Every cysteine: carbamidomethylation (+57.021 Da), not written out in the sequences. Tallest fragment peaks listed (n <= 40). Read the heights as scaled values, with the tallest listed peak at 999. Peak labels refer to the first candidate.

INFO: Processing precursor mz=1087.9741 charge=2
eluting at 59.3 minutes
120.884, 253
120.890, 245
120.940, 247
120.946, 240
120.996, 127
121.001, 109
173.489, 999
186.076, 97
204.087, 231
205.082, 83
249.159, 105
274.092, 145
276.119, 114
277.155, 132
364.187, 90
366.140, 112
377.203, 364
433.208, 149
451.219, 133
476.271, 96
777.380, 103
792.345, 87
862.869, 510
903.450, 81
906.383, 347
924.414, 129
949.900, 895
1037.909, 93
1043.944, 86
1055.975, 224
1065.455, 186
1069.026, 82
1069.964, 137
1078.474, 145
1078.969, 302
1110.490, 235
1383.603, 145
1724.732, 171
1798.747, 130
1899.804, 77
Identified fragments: 249.159 (a2), 277.155 (b2), 364.187 (b3), 377.203 (y3), 433.208 (b4-H2O), 451.219 (b4), 476.271 (y4), 777.380 (y6), 792.345 (b7), 862.869 (y13++), 906.383 (y14++), 924.414 (y7), 949.900 (y15++), 1055.975 (p-CH4SO++), 1065.455 (b9), 1078.969 (p-H2O++), 1110.490 (y8), 1383.603 (y10), 1724.732 (y13), 1798.747 (b14), 1899.804 (b15)
Peptide: YISSPDECLWM[+15.9949]DWVTEK (0.99)
Chemical formula: C97H139N21O32S2
Monoisotopic mass: 2173.9336 Da
Precursor error: +0.0 ppm
Share of listed intensity explained: 56%
Cleavages seen: 10 of 16
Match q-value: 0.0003
Protein's organism: Homo sapiens

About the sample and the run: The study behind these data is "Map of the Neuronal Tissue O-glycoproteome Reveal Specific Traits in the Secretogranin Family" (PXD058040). Organism: Homo sapiens. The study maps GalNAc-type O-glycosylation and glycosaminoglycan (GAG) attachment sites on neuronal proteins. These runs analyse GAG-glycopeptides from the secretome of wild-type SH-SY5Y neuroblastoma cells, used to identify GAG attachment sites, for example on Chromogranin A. Recorded for this sample: strain: SH-SY5Y; material: conditioned culture medium (secretome); genotype: wild type; medium: serum-free RPMI. The protease used was trypsin. Measured on Orbitrap Fusion (HCD).